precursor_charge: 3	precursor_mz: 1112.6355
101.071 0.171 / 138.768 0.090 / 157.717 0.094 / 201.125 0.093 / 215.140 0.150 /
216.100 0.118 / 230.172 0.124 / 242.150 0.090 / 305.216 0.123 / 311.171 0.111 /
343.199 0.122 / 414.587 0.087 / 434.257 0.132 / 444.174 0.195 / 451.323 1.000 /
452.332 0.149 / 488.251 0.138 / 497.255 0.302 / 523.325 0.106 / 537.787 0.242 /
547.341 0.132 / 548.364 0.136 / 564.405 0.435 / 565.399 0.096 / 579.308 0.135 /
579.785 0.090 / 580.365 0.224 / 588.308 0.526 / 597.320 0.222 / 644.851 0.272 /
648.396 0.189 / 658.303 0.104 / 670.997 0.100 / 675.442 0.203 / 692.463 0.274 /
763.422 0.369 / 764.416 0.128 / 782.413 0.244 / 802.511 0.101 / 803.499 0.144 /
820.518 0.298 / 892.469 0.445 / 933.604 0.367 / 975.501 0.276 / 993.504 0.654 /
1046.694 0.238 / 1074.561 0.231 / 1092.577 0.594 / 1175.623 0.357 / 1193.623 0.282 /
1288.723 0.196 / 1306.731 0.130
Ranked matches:
- (+304.21)-ELTDETVTLQEADILNTVILQQLK(+304.21) [very high, 99%]
Mods: a TMTpro tag on the N-terminus and a TMTpro tag on K24
Monoisotopic mass: 3334.8732 Da
Precursor error: +3.4 ppm
Backbone bonds with an ion: 15 of 23
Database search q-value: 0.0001
Protein match: UBX domain-containing protein 2B (Ubxn2b, Q0KL01)
Residues: 308-331
Taxon: Mus musculus
Precursor neutral mass: 3334.885 Da
Stretches of unproven order: Q10-V18
Assigned peaks: {"y1": 451.323, "b6": 993.504, "b7": 1092.577, "b5": 892.469, "y2": 564.405, "b4": 763.422, "y5": 933.604, "b8-H2O": 1175.623, "y4": 820.518, "b8": 1193.623, "b6-H2O": 975.501, "y3": 692.463, "y6": 1046.694, "b7-H2O": 1074.561, "y3-NH3": 675.442, "QEAD internal": 444.174, "b3": 648.396, "imm Q": 101.071, "LT internal": 215.140, "y4-NH3": 803.499, "b1": 434.257, "b2": 547.341, "b9": 1306.731, "whole tag": 305.216, "TLQ internal": 343.199, "NT internal": 216.100, "y4-H2O": 802.511, "TV internal": 201.125, "LQ internal": 242.150}

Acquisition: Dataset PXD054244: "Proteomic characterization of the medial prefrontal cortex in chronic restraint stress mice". The specimen is from Mus musculus. The sample: material: medial prefrontal cortex. Digested with trypsin. These spectra were measured on Orbitrap Fusion Lumos.